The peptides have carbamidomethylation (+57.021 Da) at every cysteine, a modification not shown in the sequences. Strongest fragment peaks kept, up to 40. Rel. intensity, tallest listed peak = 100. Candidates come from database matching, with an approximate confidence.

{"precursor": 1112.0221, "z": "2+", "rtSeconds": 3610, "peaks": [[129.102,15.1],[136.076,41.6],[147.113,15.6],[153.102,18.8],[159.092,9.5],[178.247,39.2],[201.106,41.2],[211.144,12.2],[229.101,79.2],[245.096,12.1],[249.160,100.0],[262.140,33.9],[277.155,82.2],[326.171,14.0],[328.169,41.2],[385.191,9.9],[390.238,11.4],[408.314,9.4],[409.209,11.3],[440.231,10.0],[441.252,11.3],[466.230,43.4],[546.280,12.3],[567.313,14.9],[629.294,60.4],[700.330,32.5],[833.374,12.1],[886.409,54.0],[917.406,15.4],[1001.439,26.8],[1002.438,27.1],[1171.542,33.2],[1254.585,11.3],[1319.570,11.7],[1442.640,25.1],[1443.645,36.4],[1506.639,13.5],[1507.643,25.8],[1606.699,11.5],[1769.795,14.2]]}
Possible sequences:
1. IYLPMVGM[Oxidation]MGIDWAYGFDK (confidence 0.50)
2. IYLPMVGMM[Oxidation]GIDWAYGFDK (confidence 0.45)
These differ only in where the modification sits.
Observed mass: 2222.030 Da
Peak annotations (top candidate): 129.102 is y1-H2O; 136.076 is Y immonium; 147.113 is y1; 159.092 is W immonium; 201.106 is int. PM-CO; 211.144 is int. LP; 229.101 is int. PM; 249.160 is a2; 262.140 is y2; 277.155 is b2; 328.169 is int. PMV; 385.191 is int. PMVG; 390.238 is b3; 409.209 is y3; 441.252 is int. LPMV; 466.230 is y4; 629.294 is y5; 700.330 is y6; 886.409 is y7; 917.406 is y16^2+; 1001.439 is y8; 1002.438 is y8 isotope; 1171.542 is y10; 1442.640 is y13-CH4SO; 1443.645 is y13-CH4SO isotope; 1506.639 is y13; 1769.795 is y16-CH4SO

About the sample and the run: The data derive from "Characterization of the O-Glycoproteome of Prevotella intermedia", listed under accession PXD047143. Source species: Prevotella intermedia ATCC 25611 = DSM 20706. Sample details: strain: ATCC 25611. Proteins were digested with trypsin. Instrument of acquisition: Orbitrap Fusion Lumos.